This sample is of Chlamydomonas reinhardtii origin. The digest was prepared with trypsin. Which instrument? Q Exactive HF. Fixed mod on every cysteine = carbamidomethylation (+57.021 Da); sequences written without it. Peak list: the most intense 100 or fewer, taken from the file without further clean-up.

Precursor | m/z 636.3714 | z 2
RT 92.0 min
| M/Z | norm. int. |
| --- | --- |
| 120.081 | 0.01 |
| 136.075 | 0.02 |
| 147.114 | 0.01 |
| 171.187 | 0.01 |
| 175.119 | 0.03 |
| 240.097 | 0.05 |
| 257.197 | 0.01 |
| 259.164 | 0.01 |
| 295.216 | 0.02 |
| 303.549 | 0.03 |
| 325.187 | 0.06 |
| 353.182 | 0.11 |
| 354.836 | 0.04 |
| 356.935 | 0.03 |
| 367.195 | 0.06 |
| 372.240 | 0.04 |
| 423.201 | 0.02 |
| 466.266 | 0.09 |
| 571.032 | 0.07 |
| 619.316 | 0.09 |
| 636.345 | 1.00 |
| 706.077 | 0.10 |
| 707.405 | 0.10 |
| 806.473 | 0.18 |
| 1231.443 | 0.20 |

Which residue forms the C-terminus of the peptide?
Lysine, written K.

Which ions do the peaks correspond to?
imm Y (136.075), y1 (147.114), b2 (240.097), a3 (325.187), b3 (353.182), y3 (367.195), b4 (466.266), y6 (707.405), b7 (806.473)

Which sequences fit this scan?
(-17.03)-QQLLVQLVGYK
Probability: 99%

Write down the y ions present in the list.
y1, y3 and y6.

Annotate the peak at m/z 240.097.
Peak m/z 240.097 -> b2: the first 2 residues (QQ), charge 1+.

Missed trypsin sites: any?
No site was missed.

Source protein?
AIG1-type G domain-containing protein (CHLRE_17g734300v5, A0A2K3CR90), residues 477 to 487.